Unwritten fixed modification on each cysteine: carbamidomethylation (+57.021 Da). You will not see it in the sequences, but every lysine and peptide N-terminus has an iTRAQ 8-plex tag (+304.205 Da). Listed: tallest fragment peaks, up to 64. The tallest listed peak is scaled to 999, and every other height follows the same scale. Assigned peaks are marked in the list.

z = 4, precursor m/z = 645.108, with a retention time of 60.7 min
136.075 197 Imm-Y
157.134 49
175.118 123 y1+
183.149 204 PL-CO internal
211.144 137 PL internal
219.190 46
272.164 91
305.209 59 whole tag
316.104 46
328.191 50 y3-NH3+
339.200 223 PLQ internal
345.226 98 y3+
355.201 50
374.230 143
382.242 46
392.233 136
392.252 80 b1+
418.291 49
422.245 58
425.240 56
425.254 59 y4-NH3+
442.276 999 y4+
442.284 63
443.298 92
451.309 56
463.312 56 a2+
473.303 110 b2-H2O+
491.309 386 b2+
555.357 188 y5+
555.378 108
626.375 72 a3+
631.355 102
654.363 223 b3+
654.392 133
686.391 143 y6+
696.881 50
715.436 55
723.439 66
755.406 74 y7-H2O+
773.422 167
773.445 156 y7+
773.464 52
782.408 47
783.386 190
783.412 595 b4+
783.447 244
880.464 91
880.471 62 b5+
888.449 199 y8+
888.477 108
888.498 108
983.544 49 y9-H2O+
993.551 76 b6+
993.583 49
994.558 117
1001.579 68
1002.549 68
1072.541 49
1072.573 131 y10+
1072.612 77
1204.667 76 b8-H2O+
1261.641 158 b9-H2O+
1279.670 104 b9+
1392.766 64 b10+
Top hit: SVYEPLQTGLIAIDSMIPIGR (confident, 99%)
Chemical formula: C109[13C]7H193N28[15N]O34S
Monoisotopic mass: 2576.4191 Da
Matched intensity: 64%
Bond coverage: 16 of 20

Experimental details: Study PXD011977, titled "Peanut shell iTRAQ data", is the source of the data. The sample was prepared from Arachis hypogaea. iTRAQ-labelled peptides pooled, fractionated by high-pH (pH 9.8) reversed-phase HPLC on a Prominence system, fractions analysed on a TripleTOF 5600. Cleaved with trypsin. Which instrument? TripleTOF 5600.